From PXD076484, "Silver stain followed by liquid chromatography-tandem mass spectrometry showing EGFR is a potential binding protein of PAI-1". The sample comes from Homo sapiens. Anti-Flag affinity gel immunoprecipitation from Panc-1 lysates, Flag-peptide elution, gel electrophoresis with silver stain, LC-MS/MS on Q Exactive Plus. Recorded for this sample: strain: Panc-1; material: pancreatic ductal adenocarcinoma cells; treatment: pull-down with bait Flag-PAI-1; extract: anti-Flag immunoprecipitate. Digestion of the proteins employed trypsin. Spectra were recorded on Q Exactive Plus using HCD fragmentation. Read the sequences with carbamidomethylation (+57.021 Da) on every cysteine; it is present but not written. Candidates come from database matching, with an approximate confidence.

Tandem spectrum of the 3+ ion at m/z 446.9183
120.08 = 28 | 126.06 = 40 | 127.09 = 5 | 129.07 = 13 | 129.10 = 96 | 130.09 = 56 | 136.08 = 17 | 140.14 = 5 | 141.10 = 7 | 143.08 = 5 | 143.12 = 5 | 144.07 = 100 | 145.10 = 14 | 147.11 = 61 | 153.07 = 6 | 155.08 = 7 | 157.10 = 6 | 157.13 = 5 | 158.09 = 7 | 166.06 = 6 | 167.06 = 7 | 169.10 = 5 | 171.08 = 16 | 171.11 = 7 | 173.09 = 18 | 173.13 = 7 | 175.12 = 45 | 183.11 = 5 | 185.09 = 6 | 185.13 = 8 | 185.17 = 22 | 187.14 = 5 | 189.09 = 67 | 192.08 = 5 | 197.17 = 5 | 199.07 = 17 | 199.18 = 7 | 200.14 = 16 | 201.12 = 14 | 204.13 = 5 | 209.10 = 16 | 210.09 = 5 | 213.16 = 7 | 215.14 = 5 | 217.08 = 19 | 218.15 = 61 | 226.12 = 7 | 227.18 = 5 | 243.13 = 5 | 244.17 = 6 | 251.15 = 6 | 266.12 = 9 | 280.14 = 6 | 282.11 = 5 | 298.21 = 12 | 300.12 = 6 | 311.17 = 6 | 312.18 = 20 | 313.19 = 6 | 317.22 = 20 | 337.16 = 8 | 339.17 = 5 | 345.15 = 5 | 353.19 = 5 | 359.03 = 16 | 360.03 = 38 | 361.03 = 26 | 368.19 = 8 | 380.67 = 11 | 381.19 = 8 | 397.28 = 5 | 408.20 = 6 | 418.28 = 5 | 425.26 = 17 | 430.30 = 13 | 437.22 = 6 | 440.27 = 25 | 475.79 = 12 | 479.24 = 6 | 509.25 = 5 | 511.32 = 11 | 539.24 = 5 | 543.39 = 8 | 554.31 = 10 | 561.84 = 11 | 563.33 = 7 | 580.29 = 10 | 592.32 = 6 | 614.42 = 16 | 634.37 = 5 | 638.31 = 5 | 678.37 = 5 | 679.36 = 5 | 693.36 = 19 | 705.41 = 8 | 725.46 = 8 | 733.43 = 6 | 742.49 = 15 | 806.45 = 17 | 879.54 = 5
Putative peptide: DTTAAHQALLVAK
Match confidence: 0.99
Other candidates: -
PTMs: none; Formula: C58H99N17O19; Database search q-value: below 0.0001; Protein: Solute carrier family 12 member 7 (SLC12A7, Q9Y666); Neutral mass: 1337.733 Da
Peaks accounted for: {"147.11": "y1", "218.15": "y2", "317.22": "y3", "430.30": "y4", "543.39": "y5", "614.42": "y6", "742.49": "y7", "879.54": "y8", "440.27": "y8 2+", "475.79": "y9 2+", "511.32": "y10 2+", "561.84": "y11 2+", "217.08": "b2", "129.10": "y1-H2O", "130.09": "y1-NH3", "200.14": "y2-H2O", "201.12": "y2-NH3", "725.46": "y7-NH3", "199.07": "b2-H2O", "300.12": "b3-H2O", "189.09": "a2", "280.14": "internal-AAH", "298.21": "internal-ALL", "313.19": "internal-QAL", "337.16": "internal-AHQ", "381.19": "internal-TAAH", "397.28": "internal-ALLV", "408.20": "internal-AAHQ"}